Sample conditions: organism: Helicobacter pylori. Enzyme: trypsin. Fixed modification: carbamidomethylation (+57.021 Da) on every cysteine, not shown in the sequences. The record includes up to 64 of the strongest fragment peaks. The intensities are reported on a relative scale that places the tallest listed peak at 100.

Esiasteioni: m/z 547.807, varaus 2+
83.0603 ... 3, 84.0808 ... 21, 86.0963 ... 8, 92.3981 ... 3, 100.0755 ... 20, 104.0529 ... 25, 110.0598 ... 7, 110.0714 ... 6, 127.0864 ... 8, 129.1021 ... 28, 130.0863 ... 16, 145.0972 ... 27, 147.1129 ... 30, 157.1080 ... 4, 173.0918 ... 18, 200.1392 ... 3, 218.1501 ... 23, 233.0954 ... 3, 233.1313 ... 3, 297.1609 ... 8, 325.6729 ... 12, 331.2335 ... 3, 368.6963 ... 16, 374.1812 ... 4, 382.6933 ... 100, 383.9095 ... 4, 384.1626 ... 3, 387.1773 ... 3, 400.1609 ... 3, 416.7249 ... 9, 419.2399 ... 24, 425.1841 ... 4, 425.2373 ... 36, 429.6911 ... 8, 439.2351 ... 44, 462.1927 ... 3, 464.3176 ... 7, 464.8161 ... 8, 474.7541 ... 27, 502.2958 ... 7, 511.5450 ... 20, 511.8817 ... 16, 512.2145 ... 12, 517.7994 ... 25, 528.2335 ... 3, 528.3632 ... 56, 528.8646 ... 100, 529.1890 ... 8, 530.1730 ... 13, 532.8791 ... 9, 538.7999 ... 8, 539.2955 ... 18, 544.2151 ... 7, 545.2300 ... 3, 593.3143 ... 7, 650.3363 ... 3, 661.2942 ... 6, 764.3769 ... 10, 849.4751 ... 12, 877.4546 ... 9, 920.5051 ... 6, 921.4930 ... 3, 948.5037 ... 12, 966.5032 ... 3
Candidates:
  RELGHGNLAK (prob. 95%)
Modified residues: none
Theoretical neutral mass: 1093.5992 Da
Backbone bonds with an ion: 5 of 9
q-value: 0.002
Taxon: Helicobacter pylori
Order not shown by the fragments: R1-H5
Peaks accounted for: 84.0808 [K-NH3 immonium] | 86.0963 [L/I immonium] | 110.0714 [H immonium] | 129.1021 [y1-H2O] | 130.0863 [y1-NH3] | 147.1129 [y1] | 200.1392 [y2-H2O] | 218.1501 [y2] | 297.1609 [b5(2+)] | 325.6729 [b6(2+)] | 331.2335 [y3] | 374.1812 [b7-NH3(2+)] | 382.6933 [b7(2+)] | 439.2351 [b8(2+)] | 474.7541 [b9(2+)] | 502.2958 [y5] | 538.7999 [p-H2O(2+)] | 539.2955 [p-NH3(2+)] | 593.3143 [b5] | 650.3363 [b6] | 764.3769 [b7] | 877.4546 [b8] | 920.5051 [a9] | 948.5037 [b9]